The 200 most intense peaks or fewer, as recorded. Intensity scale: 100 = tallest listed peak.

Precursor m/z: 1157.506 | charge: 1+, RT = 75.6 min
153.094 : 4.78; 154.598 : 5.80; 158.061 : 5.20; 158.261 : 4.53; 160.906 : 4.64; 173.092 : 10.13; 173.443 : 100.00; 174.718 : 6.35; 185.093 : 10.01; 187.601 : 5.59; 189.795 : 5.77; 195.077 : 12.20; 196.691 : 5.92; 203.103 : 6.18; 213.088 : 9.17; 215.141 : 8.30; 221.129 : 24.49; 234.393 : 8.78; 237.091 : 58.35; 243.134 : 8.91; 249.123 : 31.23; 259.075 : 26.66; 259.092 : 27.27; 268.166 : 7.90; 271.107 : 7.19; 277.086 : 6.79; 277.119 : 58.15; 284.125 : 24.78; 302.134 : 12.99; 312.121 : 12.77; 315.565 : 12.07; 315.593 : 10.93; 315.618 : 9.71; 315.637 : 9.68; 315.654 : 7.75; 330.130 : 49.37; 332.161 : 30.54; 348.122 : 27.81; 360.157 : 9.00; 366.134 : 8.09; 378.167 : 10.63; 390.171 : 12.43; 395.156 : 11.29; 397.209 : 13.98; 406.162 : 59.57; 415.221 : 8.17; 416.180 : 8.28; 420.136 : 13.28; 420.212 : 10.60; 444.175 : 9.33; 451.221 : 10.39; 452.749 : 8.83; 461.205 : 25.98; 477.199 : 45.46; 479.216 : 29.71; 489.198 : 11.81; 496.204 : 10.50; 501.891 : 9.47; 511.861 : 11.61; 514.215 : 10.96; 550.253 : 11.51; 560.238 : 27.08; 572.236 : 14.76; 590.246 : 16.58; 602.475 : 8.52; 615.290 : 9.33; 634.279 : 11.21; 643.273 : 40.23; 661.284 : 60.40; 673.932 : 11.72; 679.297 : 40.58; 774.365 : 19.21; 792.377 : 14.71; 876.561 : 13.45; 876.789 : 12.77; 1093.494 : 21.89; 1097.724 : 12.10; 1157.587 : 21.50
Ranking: {"TTFEEALEM[Oxidation]A": "99%"}
PTMs: oxidation on M9 | Matched intensity: 26% | Backbone bonds with an ion: 6 of 9 | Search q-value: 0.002 | Species: Homo sapiens | Neutral mass: 1156.499 Da
Peak identities: [(237.091, "y2"), (366.134, "y3"), (550.253, "y5"), (203.103, "b2"), (479.216, "b4"), (679.297, "b6"), (792.377, "b7"), (173.092, "y2-CH4SO"), (302.134, "y3-CH4SO"), (348.122, "y3-H2O"), (415.221, "y4-CH4SO"), (461.205, "y4-H2O"), (590.246, "b5-H2O"), (661.284, "b6-H2O"), (774.365, "b7-H2O"), (451.221, "a4")]

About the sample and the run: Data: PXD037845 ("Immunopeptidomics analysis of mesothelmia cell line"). The sample was sourced from Homo sapiens. The peptides were measured without protease digestion. Instrument | Orbitrap Fusion.